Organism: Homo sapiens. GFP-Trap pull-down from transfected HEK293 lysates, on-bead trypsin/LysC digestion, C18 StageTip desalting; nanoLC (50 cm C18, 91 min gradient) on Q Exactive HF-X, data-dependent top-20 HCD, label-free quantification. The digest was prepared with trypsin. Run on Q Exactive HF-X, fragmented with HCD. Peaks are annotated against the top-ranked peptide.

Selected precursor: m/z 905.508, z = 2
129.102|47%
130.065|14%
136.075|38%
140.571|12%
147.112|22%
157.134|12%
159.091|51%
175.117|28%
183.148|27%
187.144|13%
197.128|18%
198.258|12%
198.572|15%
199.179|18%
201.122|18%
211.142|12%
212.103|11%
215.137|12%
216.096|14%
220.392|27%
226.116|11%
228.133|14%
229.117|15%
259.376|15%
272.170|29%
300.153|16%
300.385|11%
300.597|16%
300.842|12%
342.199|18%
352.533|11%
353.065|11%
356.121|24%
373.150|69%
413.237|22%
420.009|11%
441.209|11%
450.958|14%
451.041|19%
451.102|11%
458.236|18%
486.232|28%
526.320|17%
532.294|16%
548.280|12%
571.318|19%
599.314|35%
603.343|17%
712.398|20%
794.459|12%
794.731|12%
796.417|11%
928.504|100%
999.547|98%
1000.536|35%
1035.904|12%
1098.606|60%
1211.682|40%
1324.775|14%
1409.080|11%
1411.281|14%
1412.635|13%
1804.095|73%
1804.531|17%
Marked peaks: 129.10 is y1-18, 147.11 is y1, 159.09 is imm W, 300.15 is ADL internal, 342.20 is DLL internal, 373.15 is b3, 413.24 is ADLL internal, 458.24 is a4, 486.23 is b4, 571.32 is a5, 599.31 is b5, 603.34 is y6, 712.40 is b6, 928.50 is y9, 999.55 is y10, 1098.61 is y11, 1211.68 is y12, 1324.78 is y13
Rank 1: WADLLLVAPLDANTLGK
Estimated probability: 0.99
Mods: none | Chemical formula: C84H136N20O24 | Bonds covered: 8 of 16 | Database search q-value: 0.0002 | Protein match: Phosphopantothenoylcysteine decarboxylase (PPCDC, Q96CD2) | Protein positions: 94-110 | Measured neutral mass: 1809.001 Da